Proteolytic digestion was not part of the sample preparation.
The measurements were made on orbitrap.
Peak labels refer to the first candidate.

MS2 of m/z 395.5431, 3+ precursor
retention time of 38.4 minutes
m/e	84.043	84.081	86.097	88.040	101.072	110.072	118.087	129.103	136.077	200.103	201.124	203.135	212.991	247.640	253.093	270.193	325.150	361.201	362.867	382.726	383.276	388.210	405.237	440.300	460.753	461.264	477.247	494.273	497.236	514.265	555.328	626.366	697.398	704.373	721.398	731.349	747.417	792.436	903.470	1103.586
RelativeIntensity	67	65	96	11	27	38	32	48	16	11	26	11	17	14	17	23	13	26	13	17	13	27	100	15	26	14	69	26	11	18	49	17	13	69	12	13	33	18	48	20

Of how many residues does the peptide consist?
Number of residues: 10.

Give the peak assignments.
84.043 [immonium Q-NH3]; 84.081 [immonium K-NH3]; 86.097 [immonium L/I]; 88.040 [immonium D]; 101.072 [immonium Q]; 110.072 [immonium H]; 118.087 [y1+]; 200.103 [internal AQ]; 201.124 [y2-CH4SO+]; 247.640 [b4++]; 253.093 [internal HD]; 361.201 [b6++]; 388.210 [b7-NH3++]; 460.753 [b8++]; 477.247 [b4-NH3+]; 494.273 [b4+]; 514.265 [y5-CH4SO+]; 704.373 [b6-NH3+]; 721.398 [b6+]; 792.436 [b7+]; 903.470 [b8-NH3+]

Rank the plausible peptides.
KLHDINAQM(+15.99)V
Match probability: 99%
Apparently also in the isolation window: RLIGDAAKNQV [z=3] - 270.193 [b2+]; 383.276 [b3+]; 440.300 [b4+]; 555.328 [b5+]; 626.366 [b6+]; 697.398 [b7+]